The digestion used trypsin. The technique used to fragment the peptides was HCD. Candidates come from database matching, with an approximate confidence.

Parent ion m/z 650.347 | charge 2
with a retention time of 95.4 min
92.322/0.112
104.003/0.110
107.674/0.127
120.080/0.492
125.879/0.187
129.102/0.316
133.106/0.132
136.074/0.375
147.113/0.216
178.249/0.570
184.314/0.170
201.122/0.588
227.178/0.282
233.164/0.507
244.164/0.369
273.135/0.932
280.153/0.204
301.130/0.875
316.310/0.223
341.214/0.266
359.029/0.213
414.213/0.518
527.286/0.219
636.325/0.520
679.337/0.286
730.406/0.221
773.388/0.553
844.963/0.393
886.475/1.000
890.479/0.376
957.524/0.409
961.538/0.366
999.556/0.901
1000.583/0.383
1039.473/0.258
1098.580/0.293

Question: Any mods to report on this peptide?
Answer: None to report.

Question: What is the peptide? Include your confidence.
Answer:
  NWILHFGTSPK - near certain

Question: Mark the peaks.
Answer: 147.113 y1, 244.164 y2, 636.325 y6, 773.388 y7, 886.475 y8, 999.556 y9, 301.130 b2, 414.213 b3, 129.102 y1-H2O, 273.135 a2, 120.080 Imm-F

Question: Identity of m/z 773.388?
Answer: The ion y7 accounts for m/z 773.388: the last 7 residues (HFGTSPK), charge 1+.